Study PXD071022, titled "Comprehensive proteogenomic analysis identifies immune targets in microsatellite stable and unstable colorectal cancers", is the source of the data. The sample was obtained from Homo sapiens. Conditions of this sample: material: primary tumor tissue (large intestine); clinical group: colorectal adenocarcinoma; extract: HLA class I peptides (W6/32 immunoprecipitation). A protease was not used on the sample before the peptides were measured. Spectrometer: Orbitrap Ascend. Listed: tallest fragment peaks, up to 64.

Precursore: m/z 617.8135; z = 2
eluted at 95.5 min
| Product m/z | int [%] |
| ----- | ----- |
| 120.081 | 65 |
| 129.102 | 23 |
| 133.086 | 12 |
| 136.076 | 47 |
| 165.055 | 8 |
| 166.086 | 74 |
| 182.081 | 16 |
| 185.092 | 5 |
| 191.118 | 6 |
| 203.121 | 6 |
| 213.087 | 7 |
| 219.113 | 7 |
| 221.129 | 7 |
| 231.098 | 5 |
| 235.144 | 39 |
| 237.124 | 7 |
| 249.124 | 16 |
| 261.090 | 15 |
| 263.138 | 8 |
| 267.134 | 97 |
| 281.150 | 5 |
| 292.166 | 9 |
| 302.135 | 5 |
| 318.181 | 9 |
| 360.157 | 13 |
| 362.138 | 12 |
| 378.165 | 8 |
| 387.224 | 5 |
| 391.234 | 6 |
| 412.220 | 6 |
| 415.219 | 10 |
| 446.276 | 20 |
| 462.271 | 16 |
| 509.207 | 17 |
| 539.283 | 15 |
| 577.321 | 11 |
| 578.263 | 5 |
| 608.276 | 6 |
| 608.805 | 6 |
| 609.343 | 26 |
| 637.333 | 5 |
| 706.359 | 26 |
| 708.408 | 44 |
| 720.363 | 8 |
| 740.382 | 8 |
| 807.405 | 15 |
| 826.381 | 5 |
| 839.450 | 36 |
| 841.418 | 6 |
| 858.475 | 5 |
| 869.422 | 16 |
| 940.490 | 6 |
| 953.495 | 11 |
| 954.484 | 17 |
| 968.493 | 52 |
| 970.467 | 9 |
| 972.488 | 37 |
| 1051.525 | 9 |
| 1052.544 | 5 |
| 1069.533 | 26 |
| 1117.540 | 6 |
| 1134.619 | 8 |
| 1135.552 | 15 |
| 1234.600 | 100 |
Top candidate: VYKAFVMETF
Estimated probability: 0.99
Close rivals: none close
Chemical formula: C60H87N11O15S
Mass error: +1.7 ppm
Intensity explained: 68%
Protein match: BOS complex subunit TMEM147 (TMEM147, Q9BVK8)
Protein's organism: Homo sapiens
Peak identities:
y1 +F: 166.086
y2 +T: 267.134
y8: 972.488
y9 +Y: 1135.552
b2 +VY: 263.138
b3 +K: 391.234
b4 +A: 462.271
b5 +F: 609.343
b6 +V: 708.408
b7 +M: 839.450
b8 +E: 968.493
b9 +T: 1069.533
y2-H2O: 249.124
y3-H2O: 378.165
y4-H2O: 509.207
y5-H2O: 608.276
y7-H2O: 826.381
y8-H2O: 954.484
y9-H2O: 1117.540
b9-H2O: 1051.525
a2: 235.144
precursor-H2O^2+: 608.805
int(AF-CO): 191.118
int(ET-H2O): 213.087
int(AF): 219.113
int(ET): 231.098
int(ME): 261.090
int(YK): 292.166
int(AFV): 318.181
int(VME): 360.157
int(MET): 362.138
int(KAFV): 446.276
imm F: 120.081
imm Y: 136.076